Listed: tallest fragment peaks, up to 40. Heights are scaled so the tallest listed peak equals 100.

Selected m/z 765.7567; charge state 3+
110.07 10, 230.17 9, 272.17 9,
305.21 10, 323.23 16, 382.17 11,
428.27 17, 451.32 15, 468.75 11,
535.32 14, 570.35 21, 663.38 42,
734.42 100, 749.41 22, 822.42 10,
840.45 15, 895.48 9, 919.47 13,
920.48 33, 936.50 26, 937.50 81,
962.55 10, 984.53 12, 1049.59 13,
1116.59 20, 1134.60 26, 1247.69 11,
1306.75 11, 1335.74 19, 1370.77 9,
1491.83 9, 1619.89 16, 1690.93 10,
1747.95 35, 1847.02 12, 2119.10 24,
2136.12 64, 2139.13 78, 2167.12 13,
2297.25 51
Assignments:
* 272.17 = y2
* 305.21 = cleaved tag
* 428.27 = y3
* 468.75 = y8^2
* 535.32 = b2
* 663.38 = b3
* 734.42 = b4
* 822.42 = y7-NH3
* 919.47 = y8-NH3
* 936.50 = y8
* 1049.59 = y9
Sequence: (tmtpro)-MVQAPSQSLLPPAQDRPR, 0.90
Mods: a TMTpro tag on the N-terminus
Formula: C93[13C]7H168N28[15N]2O29S
Theoretical neutral mass: 2294.2490 Da
Share of listed intensity explained: 28%
Backbone bonds with an ion: 7 of 17
Order not fixed by the main ion series: M1-V2, P5-L9, P11-D15, P17-R18

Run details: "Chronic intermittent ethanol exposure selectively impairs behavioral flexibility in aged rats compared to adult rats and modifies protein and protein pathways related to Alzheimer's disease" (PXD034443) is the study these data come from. Derived from Rattus norvegicus. Experimental condition: material: hippocampus; time: aged (70 weeks old at start); tmt mix: ethanol gavage and water gavage rats; fraction: 8. Digestion was done with trypsin. The mass spectrometer was Q Exactive HF.